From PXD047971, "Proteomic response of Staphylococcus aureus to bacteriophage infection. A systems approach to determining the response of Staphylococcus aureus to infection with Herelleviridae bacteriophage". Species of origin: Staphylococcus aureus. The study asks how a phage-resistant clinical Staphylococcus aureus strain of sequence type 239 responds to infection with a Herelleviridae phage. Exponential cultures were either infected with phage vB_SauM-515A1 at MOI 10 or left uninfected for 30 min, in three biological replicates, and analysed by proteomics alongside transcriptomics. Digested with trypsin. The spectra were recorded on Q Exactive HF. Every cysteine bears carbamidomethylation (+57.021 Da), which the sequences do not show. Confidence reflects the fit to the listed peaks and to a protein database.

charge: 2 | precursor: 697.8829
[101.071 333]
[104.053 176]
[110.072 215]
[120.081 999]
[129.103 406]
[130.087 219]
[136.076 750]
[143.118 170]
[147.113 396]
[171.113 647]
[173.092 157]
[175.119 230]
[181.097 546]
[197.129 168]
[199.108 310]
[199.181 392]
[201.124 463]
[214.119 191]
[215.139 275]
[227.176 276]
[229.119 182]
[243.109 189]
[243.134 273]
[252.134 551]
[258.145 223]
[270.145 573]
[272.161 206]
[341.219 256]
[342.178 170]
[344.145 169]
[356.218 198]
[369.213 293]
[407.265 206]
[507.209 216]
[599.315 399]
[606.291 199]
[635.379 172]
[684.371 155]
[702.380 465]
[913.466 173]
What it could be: {"PTAVIYDLDFLK": 0.99}
Modifications: none | Formula: C67H103N13O19 | Monoisotopic mass: 1393.7493 Da | Mass error: +1.4 ppm | Intensity explained: 63% | Bond coverage: 7 of 11 | Protein match: 3-dehydroquinate synthase (aroB, P63617) | Position in protein: 154-165 | Neutral mass: 1393.751 Da | Order taken from the database: P1-T2, Y6-D7, L8-D9, F10-L11
Interpreted peaks:
[101.071 333] (unknown)
[104.053 176] (unknown)
[110.072 215] (unknown)
[120.081 999] (imm. F)
[129.103 406] (y1-H2O)
[130.087 219] (y1-NH3)
[136.076 750] (imm. Y)
[143.118 170] (unknown)
[147.113 396] (y1)
[171.113 647] (a2)
[173.092 157] (TA internal)
[175.119 230] (unknown)
[181.097 546] (b2-H2O)
[197.129 168] (unknown)
[199.108 310] (b2)
[199.181 392] (unknown)
[201.124 463] (DL-CO internal)
[214.119 191] (unknown)
[215.139 275] (unknown)
[227.176 276] (unknown)
[229.119 182] (DL internal)
[243.109 189] (unknown)
[243.134 273] (unknown)
[252.134 551] (b3-H2O)
[258.145 223] (unknown)
[270.145 573] (b3)
[272.161 206] (TAV internal)
[341.219 256] (a4)
[342.178 170] (unknown)
[344.145 169] (DLD internal)
[356.218 198] (unknown)
[369.213 293] (b4)
[407.265 206] (y3)
[507.209 216] (YDLD internal)
[599.315 399] (unknown)
[606.291 199] (unknown)
[635.379 172] (y5)
[684.371 155] (unknown)
[702.380 465] (unknown)
[913.466 173] (y7)